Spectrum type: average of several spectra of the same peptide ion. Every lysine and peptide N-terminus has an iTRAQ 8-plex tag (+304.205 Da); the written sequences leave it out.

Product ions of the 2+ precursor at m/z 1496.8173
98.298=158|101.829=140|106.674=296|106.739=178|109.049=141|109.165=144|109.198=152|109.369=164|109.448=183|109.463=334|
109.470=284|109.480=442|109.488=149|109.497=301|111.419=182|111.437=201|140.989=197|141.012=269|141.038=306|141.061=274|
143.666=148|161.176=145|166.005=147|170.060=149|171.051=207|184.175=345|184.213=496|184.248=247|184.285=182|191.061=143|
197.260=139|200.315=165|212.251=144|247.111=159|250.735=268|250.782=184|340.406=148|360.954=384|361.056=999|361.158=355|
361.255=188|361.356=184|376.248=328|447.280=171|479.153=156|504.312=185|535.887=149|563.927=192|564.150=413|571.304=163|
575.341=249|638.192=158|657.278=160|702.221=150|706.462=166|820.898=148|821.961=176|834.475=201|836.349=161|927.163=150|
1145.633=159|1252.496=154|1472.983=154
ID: AAGATWIQLDEPVLVMDLEGQK - about even, 60%
Identified fragments: b1 (376.248) | b2 (447.280) | b3 (504.312) | b4 (575.341)

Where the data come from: The sample was taken from Arabidopsis thaliana. The fragmentation method was HCD.